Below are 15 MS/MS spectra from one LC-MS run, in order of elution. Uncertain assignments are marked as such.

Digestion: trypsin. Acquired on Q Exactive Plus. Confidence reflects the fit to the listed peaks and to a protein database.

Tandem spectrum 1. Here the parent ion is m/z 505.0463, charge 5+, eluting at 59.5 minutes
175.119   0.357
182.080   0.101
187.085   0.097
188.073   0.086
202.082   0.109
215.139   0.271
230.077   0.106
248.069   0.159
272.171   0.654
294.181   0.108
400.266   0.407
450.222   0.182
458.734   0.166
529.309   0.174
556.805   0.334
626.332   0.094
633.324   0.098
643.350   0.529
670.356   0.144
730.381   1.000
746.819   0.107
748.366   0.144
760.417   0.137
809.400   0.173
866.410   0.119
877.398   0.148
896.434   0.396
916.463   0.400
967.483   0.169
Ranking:
1) IEGHKEIHC[+57.0215]SENGLWSNEKPR as its M+1 isotope, 0.75
2) IEGHKEIHC[+57.0215]SEN[+0.9840]GLWSNEKPR, 0.15
Deamidation and a 13C precursor both add about 1 Da.
Precursor neutral mass: 2520.195 Da (M+1 peak)
Peak identities (best match):
* 175.119 = y1
* 202.082 = internal-SN
* 215.139 = a2
* 248.069 = internal-C[+57.0215]S
* 272.171 = y2
* 400.266 = y3
* 450.222 = y7-NH3++
* 458.734 = y7++
* 529.309 = y4
* 643.350 = y5
* 730.381 = y6
* 916.463 = y7

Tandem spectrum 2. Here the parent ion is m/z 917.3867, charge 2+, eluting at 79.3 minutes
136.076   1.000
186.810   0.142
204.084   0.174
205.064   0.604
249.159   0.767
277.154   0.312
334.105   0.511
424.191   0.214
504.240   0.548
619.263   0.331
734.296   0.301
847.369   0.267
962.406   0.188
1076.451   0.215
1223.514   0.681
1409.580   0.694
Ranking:
1) YIM[+15.9949]GEFNDLDDNNEK as its M+1 isotope, 0.99
Calculated monoisotopic mass: 1831.7571 Da; Source protein: Phosphotransferase (PBANKA_1122900, A0A509AM85); Precursor neutral mass: 1832.759 Da (M+1 peak); Stretches of unproven order: Y1-I2, G4-E5, N12-K15
Peak identities:
* 136.076 = immonium Y
* 205.064 = internal-M[+15.9949]G
* 249.159 = a2
* 277.154 = b2
* 334.105 = internal-M[+15.9949]GE
* 424.191 = b3
* 504.240 = y4
* 619.263 = y5
* 734.296 = y6
* 847.369 = y7
* 962.406 = y8
* 1076.451 = y9
* 1223.514 = y10
* 1409.580 = y12

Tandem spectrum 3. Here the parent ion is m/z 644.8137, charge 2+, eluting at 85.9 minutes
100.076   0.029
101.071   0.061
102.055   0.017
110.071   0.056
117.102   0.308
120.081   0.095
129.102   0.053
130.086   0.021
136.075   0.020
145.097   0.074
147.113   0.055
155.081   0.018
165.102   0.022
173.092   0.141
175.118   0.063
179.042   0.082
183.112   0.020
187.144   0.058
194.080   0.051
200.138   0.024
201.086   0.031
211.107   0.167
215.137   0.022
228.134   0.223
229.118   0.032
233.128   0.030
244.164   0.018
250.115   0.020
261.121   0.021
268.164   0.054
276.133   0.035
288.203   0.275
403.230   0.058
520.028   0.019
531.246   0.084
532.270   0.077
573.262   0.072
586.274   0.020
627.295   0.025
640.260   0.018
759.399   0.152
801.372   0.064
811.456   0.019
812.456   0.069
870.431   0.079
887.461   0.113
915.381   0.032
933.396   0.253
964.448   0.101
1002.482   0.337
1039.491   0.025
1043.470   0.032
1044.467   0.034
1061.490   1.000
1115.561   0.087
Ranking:
1) VQPYLDEFQK with a sodium ion in place of a proton (+21.982 Da); the site is not settled, 0.90
Source protein: Apolipoprotein A-I (APOA1, P15497); Precursor neutral mass: 1287.613 Da
Peak identities:
* 101.071 = immonium Q
* 120.081 = immonium F
* 129.102 = y1-H2O
* 130.086 = y1-NH3
* 136.075 = immonium Y
* 147.113 = y1
* 200.138 = a2
* 211.107 = b2-NH3
* 228.134 = b2
* 229.118 = internal-LD
* 233.128 = internal-PY-CO
* 261.121 = internal-PY
* 276.133 = internal-FQ
* 531.246 = y8++
* 573.262 = y4
* 586.274 = y9-H2O++
* 640.260 = internal-PYLDE[+21.9819]
* 801.372 = y6
* 1043.470 = y8-H2O
* 1044.467 = y8-NH3
* 1061.490 = y8

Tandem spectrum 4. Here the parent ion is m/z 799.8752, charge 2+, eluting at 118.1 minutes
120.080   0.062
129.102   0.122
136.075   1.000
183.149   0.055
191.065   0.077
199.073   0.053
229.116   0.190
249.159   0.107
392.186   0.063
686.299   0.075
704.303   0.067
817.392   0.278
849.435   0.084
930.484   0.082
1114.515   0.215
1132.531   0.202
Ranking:
1) DTTEKELLDSYIDG, 0.90
Calculated monoisotopic mass: 1597.7359 Da; Mass error: -0.0 ppm; Precursor neutral mass: 1597.736 Da; Stretches of unproven order: D1-E6, D9-S10, Y11-I12, D13-G14
Peak identities:
* 136.075 = immonium Y
* 191.065 = y2
* 199.073 = b2-H2O
* 229.116 = internal-LD
* 686.299 = b6-H2O
* 704.303 = b6
* 817.392 = b7
* 930.484 = b8
* 1114.515 = b10-H2O
* 1132.531 = b10

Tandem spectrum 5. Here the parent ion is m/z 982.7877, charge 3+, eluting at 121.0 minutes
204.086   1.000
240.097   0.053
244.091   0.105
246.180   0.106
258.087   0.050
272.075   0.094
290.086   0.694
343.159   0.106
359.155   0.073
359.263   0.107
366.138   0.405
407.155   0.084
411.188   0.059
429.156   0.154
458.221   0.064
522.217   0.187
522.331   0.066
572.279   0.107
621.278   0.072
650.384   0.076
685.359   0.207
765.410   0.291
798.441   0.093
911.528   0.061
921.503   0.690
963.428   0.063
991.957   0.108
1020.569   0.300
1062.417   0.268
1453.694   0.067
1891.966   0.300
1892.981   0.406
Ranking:
1) YTEQVQDVPC[+57.0215]GNTC[+57.0215]C[+57.0215]LVGVDQYIVK as its M+1 isotope, 0.90
Calculated monoisotopic mass: 2944.3405 Da; Source protein: Elongation factor 2, putative (PBANKA_1314800, A0A509AQB1); Precursor neutral mass: 2945.341 Da (M+1 peak); Stretches of unproven order: Y1-Q4, Q6-V8, P9-T13, C14-L16, G18-V19, V24-K25
Peak identities:
* 246.180 = y2
* 343.159 = internal-VQD
* 359.155 = internal-TEQ
* 359.263 = y3
* 407.155 = internal-DQY
* 429.156 = internal-PC[+57.0215]GN
* 458.221 = internal-TEQV
* 522.217 = b4
* 522.331 = y4
* 621.278 = b5
* 650.384 = y5
* 765.410 = y6
* 921.503 = y8
* 963.428 = b8
* 991.957 = y17++
* 1020.569 = y9
* 1453.694 = y12

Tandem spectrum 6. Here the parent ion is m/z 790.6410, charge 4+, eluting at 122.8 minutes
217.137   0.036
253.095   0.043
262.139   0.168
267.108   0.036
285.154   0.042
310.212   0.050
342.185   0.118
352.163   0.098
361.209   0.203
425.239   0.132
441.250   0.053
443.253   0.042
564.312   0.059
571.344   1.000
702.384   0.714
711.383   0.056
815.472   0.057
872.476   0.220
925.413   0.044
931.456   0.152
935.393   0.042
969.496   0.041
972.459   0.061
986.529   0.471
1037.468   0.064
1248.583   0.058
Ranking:
1) VLVDHFGYTTDGKHEQDMVNGIMPIVDK as its M+1 isotope, 0.90
Calculated monoisotopic mass: 3157.5213 Da; Precursor neutral mass: 3158.535 Da (M+1 peak); Stretches of unproven order: V1-H5, G7-Y8, T9-D11, G12-M18, N20-G21, P24-I25, D27-K28
Peak identities:
* 253.095 = internal-DH
* 262.139 = y2
* 267.108 = internal-HE
* 285.154 = internal-NGI
* 310.212 = internal-PIV
* 342.185 = internal-IMP
* 352.163 = internal-VDH
* 361.209 = y3
* 425.239 = internal-PIVD
* 441.250 = internal-MPIV
* 564.312 = b5
* 571.344 = y5
* 702.384 = y6
* 711.383 = b6
* 815.472 = y7
* 931.456 = b8
* 969.496 = y9-NH3
* 986.529 = y9
* 1037.468 = b18++
* 1248.583 = b11

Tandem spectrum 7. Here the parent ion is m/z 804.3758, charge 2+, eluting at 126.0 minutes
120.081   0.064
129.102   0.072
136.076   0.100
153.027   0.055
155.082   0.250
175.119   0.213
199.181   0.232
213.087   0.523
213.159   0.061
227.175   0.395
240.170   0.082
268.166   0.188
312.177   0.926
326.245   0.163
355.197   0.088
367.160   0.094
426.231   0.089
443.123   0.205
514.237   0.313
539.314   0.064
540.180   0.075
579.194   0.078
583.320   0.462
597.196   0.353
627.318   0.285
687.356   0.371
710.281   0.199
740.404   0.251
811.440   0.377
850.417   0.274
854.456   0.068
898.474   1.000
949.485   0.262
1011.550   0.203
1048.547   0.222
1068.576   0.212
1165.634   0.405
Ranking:
1) C[+39.9949]SPDPGLSALLSDHR, 0.70
Precursor neutral mass: 1606.737 Da
Peak identities:
* 155.082 = internal-PG
* 175.119 = y1
* 199.181 = internal-LL-CO
* 213.087 = internal-PD
* 227.175 = internal-LL
* 268.166 = internal-PGL
* 312.177 = y2
* 355.197 = internal-PGLS
* 367.160 = internal-PDPG
* 426.231 = internal-PGLSA
* 443.123 = b4
* 514.237 = y4
* 540.180 = b5
* 583.320 = y11++
* 597.196 = b6
* 627.318 = y5
* 710.281 = b7
* 740.404 = y6
* 811.440 = y7
* 898.474 = y8
* 1011.550 = y9
* 1068.576 = y10
* 1165.634 = y11

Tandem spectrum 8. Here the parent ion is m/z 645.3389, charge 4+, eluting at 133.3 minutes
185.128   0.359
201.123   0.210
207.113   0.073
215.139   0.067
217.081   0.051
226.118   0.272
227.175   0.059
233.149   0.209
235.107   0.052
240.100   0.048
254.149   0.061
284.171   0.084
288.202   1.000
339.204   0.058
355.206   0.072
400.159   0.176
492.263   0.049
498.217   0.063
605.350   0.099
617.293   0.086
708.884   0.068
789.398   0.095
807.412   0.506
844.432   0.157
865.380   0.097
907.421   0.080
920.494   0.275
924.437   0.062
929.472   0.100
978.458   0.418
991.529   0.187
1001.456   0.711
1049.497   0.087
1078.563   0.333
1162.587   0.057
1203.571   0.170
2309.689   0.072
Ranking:
1) ALANAAGHLDDLPGALSALSDLHAHK, 0.90
Calculated monoisotopic mass: 2577.3299 Da; Mass error: -1.3 ppm; Precursor neutral mass: 2577.326 Da; Stretches of unproven order: A1-L2, A3-D11, P13-L16, S20-D21, H25-K26
Peak identities:
* 185.128 = b2
* 226.118 = internal-PGA
* 284.171 = y2
* 339.204 = internal-LPGA
* 355.206 = y3
* 492.263 = y4
* 605.350 = y5
* 708.884 = y14++
* 789.398 = y7-H2O
* 807.412 = y7
* 920.494 = y8
* 991.529 = y9
* 1049.497 = b11
* 1078.563 = y10
* 1162.587 = b12

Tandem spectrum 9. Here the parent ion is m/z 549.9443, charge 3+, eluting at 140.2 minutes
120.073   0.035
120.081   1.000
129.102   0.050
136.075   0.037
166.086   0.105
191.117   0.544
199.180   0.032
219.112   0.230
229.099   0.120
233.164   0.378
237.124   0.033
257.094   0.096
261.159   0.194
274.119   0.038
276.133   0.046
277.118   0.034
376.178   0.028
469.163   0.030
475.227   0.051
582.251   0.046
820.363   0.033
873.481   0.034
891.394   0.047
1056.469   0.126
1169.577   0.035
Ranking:
1) AFIFIDESHITHAF, 0.90
Calculated monoisotopic mass: 1646.8093 Da; Mass error: +1.1 ppm; Precursor neutral mass: 1646.811 Da; Stretches of unproven order: A1-F2, I3-I5, D6-I10, T11-H12
Peak identities:
* 120.081 = immonium F
* 166.086 = y1
* 191.117 = a2
* 219.112 = b2
* 233.164 = internal-FI-CO
* 237.124 = y2
* 261.159 = internal-FI
* 469.163 = internal-DESH
* 475.227 = y4
* 1056.469 = y9

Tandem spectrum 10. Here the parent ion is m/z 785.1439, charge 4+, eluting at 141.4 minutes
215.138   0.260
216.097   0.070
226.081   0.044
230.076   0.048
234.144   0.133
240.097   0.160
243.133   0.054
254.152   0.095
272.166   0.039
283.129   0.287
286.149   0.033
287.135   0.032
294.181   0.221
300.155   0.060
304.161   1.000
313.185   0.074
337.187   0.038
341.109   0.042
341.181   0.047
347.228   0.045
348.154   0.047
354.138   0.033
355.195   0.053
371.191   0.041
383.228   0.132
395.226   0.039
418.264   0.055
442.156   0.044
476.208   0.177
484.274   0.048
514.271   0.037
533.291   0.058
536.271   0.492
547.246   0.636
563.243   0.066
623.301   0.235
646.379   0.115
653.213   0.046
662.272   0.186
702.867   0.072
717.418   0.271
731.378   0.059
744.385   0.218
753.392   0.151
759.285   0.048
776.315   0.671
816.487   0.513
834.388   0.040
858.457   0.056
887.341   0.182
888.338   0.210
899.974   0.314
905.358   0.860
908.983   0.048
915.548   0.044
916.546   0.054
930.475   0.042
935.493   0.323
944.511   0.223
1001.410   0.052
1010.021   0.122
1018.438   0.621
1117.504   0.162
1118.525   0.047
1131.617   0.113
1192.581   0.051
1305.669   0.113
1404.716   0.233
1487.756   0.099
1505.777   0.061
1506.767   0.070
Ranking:
1) TILQM[+15.9949]SLDHHIVTPLTAMVIENDAGDER as its M+2 isotope, 0.90
2) TILQMSLDH[+15.9949]HIVTPLTAMVIENDAGDER as its M+2 isotope, 0.05
Localization is not certain.
Calculated monoisotopic mass: 3134.5376 Da; Precursor neutral mass: 3136.546 Da (M+2 peak); Stretches of unproven order: T1-I2, L3-H10, P14-L15, A17-M18, G25-D26, E27-R28
Peak identities (best match):
* 215.138 = b2
* 230.076 = internal-ND
* 243.133 = internal-IE
* 286.149 = y2-H2O
* 287.135 = y2-NH3
* 304.161 = y2
* 383.228 = internal-PLTA
* 476.208 = y4
* 514.271 = internal-PLTAM
* 547.246 = y5
* 662.272 = y6
* 702.867 = b12++
* 744.385 = b13-H2O++
* 753.392 = b13++
* 759.285 = y7-NH3
* 776.315 = y7
* 858.457 = b15++
* 887.341 = y8-H2O
* 888.338 = y8-NH3
* 899.974 = b16-H2O++
* 905.358 = y8
* 908.983 = b16++
* 935.493 = b17-H2O++
* 1001.410 = y9-NH3
* 1010.021 = b18++
* 1018.438 = y9
* 1117.504 = y10
* 1192.581 = b10
* 1305.669 = b11
* 1404.716 = b12
* 1487.756 = b13-H2O
* 1505.777 = b13

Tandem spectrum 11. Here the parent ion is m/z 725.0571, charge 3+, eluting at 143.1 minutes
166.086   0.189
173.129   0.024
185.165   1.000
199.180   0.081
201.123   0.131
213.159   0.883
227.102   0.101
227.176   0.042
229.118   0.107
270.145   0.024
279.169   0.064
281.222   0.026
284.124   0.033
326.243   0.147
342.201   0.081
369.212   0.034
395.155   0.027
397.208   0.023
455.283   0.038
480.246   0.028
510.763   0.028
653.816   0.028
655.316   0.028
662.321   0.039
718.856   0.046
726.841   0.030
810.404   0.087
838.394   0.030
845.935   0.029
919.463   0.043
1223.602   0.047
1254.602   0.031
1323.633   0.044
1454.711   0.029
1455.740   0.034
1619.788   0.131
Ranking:
1) VLIVEPEGIKQEHTFSSLF, 0.90
Calculated monoisotopic mass: 2172.1467 Da; Mass error: +1.3 ppm; Precursor neutral mass: 2172.149 Da; Stretches of unproven order: V1-L2, V4-E5, P6-I9, K10-S17
Peak identities:
* 166.086 = y1
* 173.129 = internal-SL-CO
* 185.165 = a2
* 199.180 = internal-LI-CO
* 201.123 = internal-SL
* 213.159 = b2
* 227.102 = internal-EP
* 227.176 = internal-LI
* 229.118 = internal-VE
* 279.169 = y2
* 284.124 = internal-PEG
* 326.243 = b3
* 342.201 = internal-IVE
* 397.208 = internal-PEGI
* 455.283 = internal-LIVE
* 810.404 = y14++
* 1223.602 = y10
* 1619.788 = y14

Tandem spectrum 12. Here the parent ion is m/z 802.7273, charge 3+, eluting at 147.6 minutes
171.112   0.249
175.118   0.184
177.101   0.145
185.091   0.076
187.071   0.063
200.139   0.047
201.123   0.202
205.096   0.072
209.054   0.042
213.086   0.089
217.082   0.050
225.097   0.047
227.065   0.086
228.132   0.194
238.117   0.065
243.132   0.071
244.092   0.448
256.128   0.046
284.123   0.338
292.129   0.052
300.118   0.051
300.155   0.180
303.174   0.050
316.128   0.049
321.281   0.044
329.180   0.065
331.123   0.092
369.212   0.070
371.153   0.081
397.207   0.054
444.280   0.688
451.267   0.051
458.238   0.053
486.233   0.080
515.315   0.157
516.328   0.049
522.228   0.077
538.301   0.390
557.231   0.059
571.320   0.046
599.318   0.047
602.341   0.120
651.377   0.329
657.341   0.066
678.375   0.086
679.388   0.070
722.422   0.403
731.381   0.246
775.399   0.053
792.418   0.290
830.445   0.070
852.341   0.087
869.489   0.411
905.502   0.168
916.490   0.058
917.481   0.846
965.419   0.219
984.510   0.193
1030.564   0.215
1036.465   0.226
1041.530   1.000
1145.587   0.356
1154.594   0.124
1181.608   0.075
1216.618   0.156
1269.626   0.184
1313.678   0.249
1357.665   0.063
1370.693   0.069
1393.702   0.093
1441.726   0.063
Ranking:
1) DQSPASHEIATN[+0.9840]LGDFAISLYR, 0.95
Calculated monoisotopic mass: 2405.1499 Da; Mass error: +4.2 ppm; Precursor neutral mass: 2405.160 Da; Stretches of unproven order: D1-Q2, P4-E8, N12-L13, L20-Y21
Peak identities:
* 175.118 = y1
* 227.065 = b2-NH3
* 238.117 = internal-SPA-H2O
* 244.092 = b2
* 256.128 = internal-SPA
* 331.123 = b3
* 451.267 = y3
* 522.228 = internal-PASHE
* 538.301 = y4
* 651.377 = y5
* 722.422 = y6
* 852.341 = b8
* 869.489 = y7
* 965.419 = b9
* 984.510 = y8
* 1036.465 = b10
* 1041.530 = y9
* 1269.626 = y11
* 1370.693 = y12
* 1441.726 = y13

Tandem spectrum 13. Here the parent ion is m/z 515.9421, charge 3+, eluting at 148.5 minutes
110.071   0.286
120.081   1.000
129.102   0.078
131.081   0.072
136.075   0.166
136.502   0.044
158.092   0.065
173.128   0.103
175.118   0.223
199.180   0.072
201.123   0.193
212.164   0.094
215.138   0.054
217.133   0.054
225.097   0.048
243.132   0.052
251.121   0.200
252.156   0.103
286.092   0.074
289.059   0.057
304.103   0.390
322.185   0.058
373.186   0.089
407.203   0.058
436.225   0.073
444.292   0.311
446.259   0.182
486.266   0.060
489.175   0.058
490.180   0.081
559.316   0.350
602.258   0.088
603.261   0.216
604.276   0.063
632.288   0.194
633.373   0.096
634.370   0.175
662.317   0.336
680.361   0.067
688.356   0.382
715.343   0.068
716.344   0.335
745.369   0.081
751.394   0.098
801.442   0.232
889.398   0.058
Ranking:
1) VC[+57.0215]PFAGILEN[+0.9840]GIVR, 0.90
Calculated monoisotopic mass: 1544.8021 Da; Mass error: +1.5 ppm; Precursor neutral mass: 1544.804 Da; Stretches of unproven order: V1-G6, G11-V13
Peak identities:
* 120.081 = immonium F
* 158.092 = y1-NH3
* 175.118 = y1
* 373.186 = internal-PFAG
* 444.292 = y4
* 486.266 = internal-PFAGI
* 559.316 = y5
* 632.288 = b6
* 688.356 = y6
* 745.369 = b7
* 801.442 = y7

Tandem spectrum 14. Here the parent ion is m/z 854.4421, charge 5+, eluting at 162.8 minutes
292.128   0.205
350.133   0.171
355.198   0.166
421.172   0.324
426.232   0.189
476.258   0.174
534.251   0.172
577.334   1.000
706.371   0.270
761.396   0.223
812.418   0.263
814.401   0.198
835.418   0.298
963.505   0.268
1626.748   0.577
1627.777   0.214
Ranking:
1) AGEYIEASYMNLQRPYTVAIAGYALALM[+15.9949]NKLEEPYLGK as its M+1 isotope, 0.50
Precursor neutral mass: 4267.174 Da (M+1 peak)
Peak identities:
* 292.128 = internal-AGY
* 350.133 = internal-GEY
* 421.172 = b4
* 534.251 = b5
* 577.334 = y5
* 706.371 = y6
* 761.396 = y13++
* 835.418 = y7
* 963.505 = y17++
* 1626.748 = b14

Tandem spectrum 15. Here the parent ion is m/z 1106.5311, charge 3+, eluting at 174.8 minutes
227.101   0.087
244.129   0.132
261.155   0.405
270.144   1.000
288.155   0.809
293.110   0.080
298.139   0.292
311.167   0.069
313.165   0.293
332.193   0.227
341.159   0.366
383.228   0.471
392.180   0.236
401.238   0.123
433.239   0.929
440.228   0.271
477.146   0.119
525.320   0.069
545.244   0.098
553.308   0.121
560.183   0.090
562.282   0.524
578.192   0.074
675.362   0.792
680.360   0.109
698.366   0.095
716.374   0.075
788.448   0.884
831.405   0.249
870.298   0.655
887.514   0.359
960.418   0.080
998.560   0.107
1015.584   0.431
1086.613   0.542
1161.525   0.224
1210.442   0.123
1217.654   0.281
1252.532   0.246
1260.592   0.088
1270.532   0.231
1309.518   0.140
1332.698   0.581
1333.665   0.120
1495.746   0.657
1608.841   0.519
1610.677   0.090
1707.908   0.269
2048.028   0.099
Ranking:
1) SVTLPEAC[+57.0215]TYEP[+15.9949]GWVLYDMAQVLLETANK as its M+3 isotope, 0.55
2) SVTLPEAC[+57.0215]TYEPGW[+15.9949]VLYDMAQVLLETANK as its M+3 isotope, 0.35
Localization is not certain.
Precursor neutral mass: 3316.571 Da (M+3 peak)
Peak identities (best match):
* 227.101 = internal-PE
* 244.129 = y2-NH3
* 261.155 = y2
* 270.144 = b3-H2O
* 288.155 = b3
* 298.139 = internal-PEA
* 332.193 = y3
* 383.228 = b4-H2O
* 392.180 = internal-LYD
* 401.238 = b4
* 433.239 = y4
* 562.282 = y5
* 675.362 = y6
* 680.360 = b7-H2O
* 698.366 = b7
* 788.448 = y7
* 887.514 = y8
* 998.560 = y9-NH3
* 1015.584 = y9
* 1086.613 = y10
* 1217.654 = y11
* 1495.746 = y13
* 1608.841 = y14
* 1707.908 = y15